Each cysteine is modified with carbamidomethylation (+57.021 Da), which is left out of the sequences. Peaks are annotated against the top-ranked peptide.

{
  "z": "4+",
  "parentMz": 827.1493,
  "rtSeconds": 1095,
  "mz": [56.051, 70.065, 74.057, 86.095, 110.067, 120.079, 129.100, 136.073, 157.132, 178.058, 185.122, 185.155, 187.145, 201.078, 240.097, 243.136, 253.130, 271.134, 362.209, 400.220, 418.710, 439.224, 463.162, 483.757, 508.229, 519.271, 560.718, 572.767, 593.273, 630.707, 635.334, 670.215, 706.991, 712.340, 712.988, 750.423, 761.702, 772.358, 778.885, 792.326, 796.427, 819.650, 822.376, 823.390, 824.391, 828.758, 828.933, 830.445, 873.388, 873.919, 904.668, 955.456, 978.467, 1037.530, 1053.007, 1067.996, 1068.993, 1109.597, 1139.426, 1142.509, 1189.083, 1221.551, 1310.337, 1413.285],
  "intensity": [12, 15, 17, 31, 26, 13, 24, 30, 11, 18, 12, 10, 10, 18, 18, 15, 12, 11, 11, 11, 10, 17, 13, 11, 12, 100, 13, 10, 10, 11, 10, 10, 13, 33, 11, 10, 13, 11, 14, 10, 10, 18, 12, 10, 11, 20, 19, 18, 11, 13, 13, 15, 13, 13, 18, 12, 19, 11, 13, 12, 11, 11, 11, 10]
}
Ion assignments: 86.095 is immonium L/I | 136.073 is immonium Y | 439.224 is b4 | 70.065 is immonium P | 955.456 is y17++ | 873.919 is y16++ | 761.702 is y20+++ | 120.079 is immonium F | 362.209 is y3 | 750.423 is b7 | 823.390 is y15++ | 187.145 is a2 | 796.427 is y7
Sequence: ITHSPLTICFPEYTGAN(deam)KYDEAASYIQSK (70%); alternatively ITHSPLTICFPEYTGANKYDEAASYIQSK isolated at M+1 (5%)
A deamidated peptide is hard to tell from a heavier isotope of the unmodified one.

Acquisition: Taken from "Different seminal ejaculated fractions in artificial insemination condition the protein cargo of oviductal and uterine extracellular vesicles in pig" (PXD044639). Species sampled: Sus scrofa domesticus. Recorded for this sample: strain: Large White x Landrace crossbred sows; time: day 6 after onset of estrus or insemination; method: Agilent 6550 Q-TOF, reversed-phase C18, positive ESI, auto MS/MS. Proteolytic enzyme: trypsin. The technique used to fragment the peptides was CID.